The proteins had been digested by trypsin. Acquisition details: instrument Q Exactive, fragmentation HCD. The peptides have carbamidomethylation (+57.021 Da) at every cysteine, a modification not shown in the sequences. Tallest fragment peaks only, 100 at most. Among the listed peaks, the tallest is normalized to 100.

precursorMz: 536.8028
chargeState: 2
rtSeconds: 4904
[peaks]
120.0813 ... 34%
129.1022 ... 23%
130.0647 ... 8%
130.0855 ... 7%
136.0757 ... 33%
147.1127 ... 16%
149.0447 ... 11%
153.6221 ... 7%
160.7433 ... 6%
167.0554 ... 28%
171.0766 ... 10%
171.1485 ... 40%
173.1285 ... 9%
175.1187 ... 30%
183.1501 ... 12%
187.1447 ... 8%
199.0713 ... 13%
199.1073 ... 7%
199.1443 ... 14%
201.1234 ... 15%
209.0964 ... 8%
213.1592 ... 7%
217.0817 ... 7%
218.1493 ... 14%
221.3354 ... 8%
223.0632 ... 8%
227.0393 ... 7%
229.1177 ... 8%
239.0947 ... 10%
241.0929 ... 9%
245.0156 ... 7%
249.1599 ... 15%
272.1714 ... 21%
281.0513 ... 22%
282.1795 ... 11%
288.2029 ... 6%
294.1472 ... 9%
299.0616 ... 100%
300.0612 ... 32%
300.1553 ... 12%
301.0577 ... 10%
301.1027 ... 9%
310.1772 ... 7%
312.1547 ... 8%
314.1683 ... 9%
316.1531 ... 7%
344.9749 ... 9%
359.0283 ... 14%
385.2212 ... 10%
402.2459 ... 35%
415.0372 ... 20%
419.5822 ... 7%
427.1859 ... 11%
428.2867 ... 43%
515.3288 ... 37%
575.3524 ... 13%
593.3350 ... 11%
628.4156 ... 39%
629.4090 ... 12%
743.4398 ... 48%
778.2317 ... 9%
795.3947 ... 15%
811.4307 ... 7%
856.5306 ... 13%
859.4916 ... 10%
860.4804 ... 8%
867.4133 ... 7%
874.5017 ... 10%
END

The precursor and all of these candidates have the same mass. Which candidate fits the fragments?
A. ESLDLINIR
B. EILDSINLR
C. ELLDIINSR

Answer: A, ESLDLINIR. b and y ions matched in the spectrum: 8 for A, 4 for B and 1 for C.

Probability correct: 0.99
Explained peaks: 175.1187 y1, 199.0713 b2-H2O, 217.0817 b2, 288.2029 y2, 312.1547 b3-H2O, 385.2212 y3-NH3, 402.2459 y3, 427.1859 b4-H2O, 515.3288 y4, 628.4156 y5, 743.4398 y6, 856.5306 y7